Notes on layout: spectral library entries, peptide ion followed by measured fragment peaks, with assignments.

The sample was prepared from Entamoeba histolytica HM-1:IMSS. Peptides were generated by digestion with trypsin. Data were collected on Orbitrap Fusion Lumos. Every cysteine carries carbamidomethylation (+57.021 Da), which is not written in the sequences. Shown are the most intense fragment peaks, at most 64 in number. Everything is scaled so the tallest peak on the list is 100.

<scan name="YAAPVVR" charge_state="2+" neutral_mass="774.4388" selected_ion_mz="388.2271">
<mz>84.044 84.078 84.081 84.084 86.096 88.039 101.071 102.055 110.071 111.044 112.087 114.103 115.087 116.071 120.081 129.055 129.102 130.086 136.076 145.061 147.065 147.113 157.133 158.092 161.092 169.133 173.128 175.119 181.097 187.144 197.129 207.113 215.139 221.145 223.064 235.108 235.658 237.124 244.166 244.213 258.145 260.197 285.036 288.203 299.062 300.204 331.234 370.244 370.883 371.231 373.256 397.293 417.247 453.283 470.308 524.732 530.330 541.346 586.300 612.381 616.322 664.312 673.328 772.458</mz>
<intensity>11 3 27 3 100 3 2 6 12 4 3 3 3 7 14 9 28 16 62 3 7 22 4 3 3 4 3 26 3 3 5 25 5 6 3 19 13 3 3 22 3 4 3 5 2 7 3 3 3 5 4 3 7 3 21 3 4 23 4 18 7 3 3 4</intensity>
<ann>"" "" "" "" "" "" "" "" "" "" "Imm-R-17" "" "" "" "" "" "" "" "Imm-Y" "" "" "" "" "y1-17" "" "" "" "y1" "" "" "" "a2" "" "" "" "b2" "y4^2+" "" "" "" "" "" "" "" "" "" "" "" "" "" "y3" "" "" "y4-17" "y4" "" "" "y5" "" "y6" "" "" "" ""</ann>
</scan>
Conf.: near certain, 98%

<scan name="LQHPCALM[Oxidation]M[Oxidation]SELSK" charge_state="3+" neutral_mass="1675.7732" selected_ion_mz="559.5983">
<mz>173.128 175.119 181.097 183.113 201.123 225.124 234.145 235.119 242.150 244.165 244.213 249.123 258.091 277.118 300.203 301.151 301.186 302.118 304.653 340.171 347.229 364.118 365.191 373.208 379.209 396.712 442.228 474.226 503.289 511.604 517.310 517.952 524.621 539.283 543.256 545.289 563.301 568.803 582.336 616.377 617.794 621.857 632.410 636.293 641.820 646.337 653.855 679.337 686.378 707.329 710.339 718.377 723.368 729.368 734.905 760.430 766.899 793.372 820.410 842.435 857.372 861.481 918.500 1005.537</mz>
<intensity>20 20 12 10 25 10 44 12 11 34 100 23 12 19 78 11 17 23 12 17 27 10 12 10 50 16 41 58 14 19 24 41 14 40 12 10 33 12 16 12 15 26 10 15 10 52 22 19 14 56 31 15 15 20 12 41 23 40 38 28 20 11 32 24</intensity>
<ann>"" "" "" "" "" "b2-17" "y2" "" "b2" "" "" "" "" "" "" "" "" "" "" "" "y3" "int(M[Oxidation]SE)" "" "" "b3" "" "" "" "" "" "" "" "" "" "" "y5-18" "y5" "" "" "" "" "" "" "b5" "" "y6-64" "" "a6" "" "b6" "y6" "" "" "" "" "" "" "y7-64" "b7" "" "y7" "" "" ""</ann>
</scan>
Conf.: near certain, 99%

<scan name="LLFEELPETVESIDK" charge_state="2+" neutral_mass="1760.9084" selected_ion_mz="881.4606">
<mz>199.181 201.124 215.139 227.103 227.176 229.119 233.165 241.082 243.134 244.213 249.123 259.093 261.160 262.140 277.118 300.204 310.140 311.197 328.150 329.222 354.165 356.219 372.174 374.244 390.201 406.161 409.208 427.219 462.257 467.252 475.293 485.263 491.252 503.286 509.259 519.246 538.253 556.262 565.802 573.290 587.308 591.299 604.335 614.314 625.280 632.329 643.294 690.366 700.393 720.353 738.367 745.410 791.412 871.407 920.454 999.502 1017.509 1073.617 1130.593 1241.632 1259.637 1370.666 1388.680 1535.744</mz>
<intensity>32 3 3 4 33 2 5 2 4 7 10 5 7 7 25 3 3 2 4 4 2 3 7 6 5 25 3 3 11 2 2 3 3 7 5 19 2 7 3 3 5 10 6 2 5 11 4 3 3 2 4 3 6 6 4 7 100 4 17 3 14 2 10 14</intensity>
<ann>"a2" "int(TV)" "int(EL-28)" "int(PE)" "b2" "int(VE)" "int(LF-28)" "int(EE-18)" "int(EL)" "" "int(FE-28)" "int(EE)" "int(LF)" "y2" "int(FE)" "" "int(PET-18)" "" "int(PET)" "" "int(EEL-18)" "" "int(EEL)" "b3" "int(LFE)" "int(FEE)" "" "int(PETV)" "y4" "" "a4" "" "" "b4" "y9^2+" "int(LFEE)" "" "int(PETVE)" "y10^2+" "y5-18" "" "y5" "a5" "b5-18" "" "b5" "int(PETVES)" "y6" "" "" "" "b6" "y7" "" "y8" "y9-18" "y9" "" "y10" "y11-18" "y11" "y12-18" "y12" "y13"</ann>
</scan>
Conf.: near certain, 99%

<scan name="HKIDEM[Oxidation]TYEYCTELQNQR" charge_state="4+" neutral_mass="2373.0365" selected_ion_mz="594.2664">
<mz>173.129 175.119 201.124 204.134 215.139 217.082 230.081 231.098 235.108 237.124 244.213 247.109 261.156 265.118 272.172 285.010 287.171 293.113 299.062 300.203 303.178 312.156 355.070 356.071 357.068 360.225 400.194 417.221 427.197 484.323 503.737 508.730 517.734 528.251 545.279 550.257 561.785 562.286 568.254 573.249 582.255 597.270 641.340 658.363 663.789 664.389 681.355 697.436 727.396 728.402 743.375 754.481 759.797 775.327 787.403 793.339 808.405 836.398 842.444 871.409 888.452 940.408 989.513 1163.503</mz>
<intensity>11 27 13 16 13 13 9 12 14 13 84 9 33 12 19 12 9 16 13 28 11 13 39 48 21 18 12 55 9 18 19 21 16 21 93 15 41 52 9 17 67 9 9 100 16 16 9 9 15 30 68 15 11 16 40 19 9 12 37 13 43 14 10 24</intensity>
<ann>"" "y1" "" "" "" "" "" "int(TE)" "" "int(TY-28)" "" "int(TY-18)" "" "int(TY)" "" "" "" "int(YE)" "" "" "y2" "" "" "" "" "" "y3-17" "y3" "b7-18^2+" "" "" "b8-18^2+" "b8^2+" "y4-17" "y4" "" "" "" "" "b9-18^2+" "b9^2+" "y9-18^2+" "y5-17" "y5" "b10^2+" "" "" "" "" "" "" "" "" "" "y6" "" "" "" "" "" "y7" "" "" "b9"</ann>
</scan>
Conf.: near certain, 99%

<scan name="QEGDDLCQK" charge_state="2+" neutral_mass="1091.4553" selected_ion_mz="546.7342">
<mz>114.415 129.066 129.102 130.086 131.081 133.043 147.113 159.076 166.771 175.119 178.065 195.077 212.104 213.087 230.114 240.098 240.135 241.082 244.213 257.161 258.108 258.144 275.171 286.417 288.083 289.097 302.606 418.180 435.201 460.117 467.130 510.148 527.176 528.158 537.728 597.213 663.312 736.362 778.339 835.360 869.279 928.349 964.399</mz>
<intensity>16 30 100 24 37 17 70 15 16 93 25 47 35 49 30 37 19 65 28 19 33 35 29 15 43 37 16 20 84 18 20 21 46 29 95 33 53 51 24 94 27 23 29</intensity>
<ann>"" "" "y1-18" "y1-17" "" "Imm-C(cam)" "y1" "" "" "" "" "" "" "" "a2" "b2-18" "" "b2-17" "" "y2-18" "b2" "y2-17" "y2" "" "int(GDD)" "int(CQ)" "" "y7^2+" "y3" "" "" "" "b5-18" "b5-17" "precursor-18^2+" "" "y5" "" "y6" "y7" "" "b8-18" "y8"</ann>
</scan>
Conf.: near certain, 99%

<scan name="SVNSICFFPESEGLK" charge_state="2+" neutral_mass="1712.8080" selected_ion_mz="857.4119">
<mz>159.113 171.113 174.087 175.119 184.072 187.108 197.129 201.123 202.082 214.119 227.103 227.176 228.134 234.145 242.150 244.129 244.213 261.157 269.161 270.144 274.122 280.112 283.140 285.156 297.155 300.202 301.151 308.106 313.224 315.166 317.218 343.161 352.161 360.189 362.222 369.213 370.172 384.188 388.183 408.224 438.235 443.178 446.261 455.174 455.262 456.243 473.273 483.256 533.293 585.288 613.279 741.379 759.387 906.455 929.486 930.489 1053.524 1196.529 1213.555 1288.631 1326.636 1401.714 1413.669 1527.711</mz>
<intensity>42 15 6 4 14 34 3 3 20 5 6 3 3 4 12 3 15 5 4 6 4 3 4 4 12 7 17 8 6 9 10 4 4 3 4 4 39 5 22 4 3 5 7 7 3 5 4 8 18 5 6 6 100 41 3 3 30 6 69 5 11 3 9 4</intensity>
<ann>"a2" "int(GL)" "int(NS-28)" "" "int(NS-18)" "b2" "" "int(SI)" "int(NS)" "int(VN)" "int(PE)" "" "" "" "" "" "" "" "" "" "int(IC)" "int(CF-28)" "b3-18" "" "int(NSI-18)" "" "b3" "int(CF)" "" "int(NSI)" "y3" "" "" "a4" "" "" "b4-18" "" "b4" "" "" "int(PESE)" "y4" "int(CFF)" "" "" "" "b5-18" "y5" "" "int(PESEGL)" "y7-18" "y7" "y8" "" "" "y9" "y10-17" "y10" "" "y11" "" "y12" "y13"</ann>
</scan>
Conf.: near certain, 99%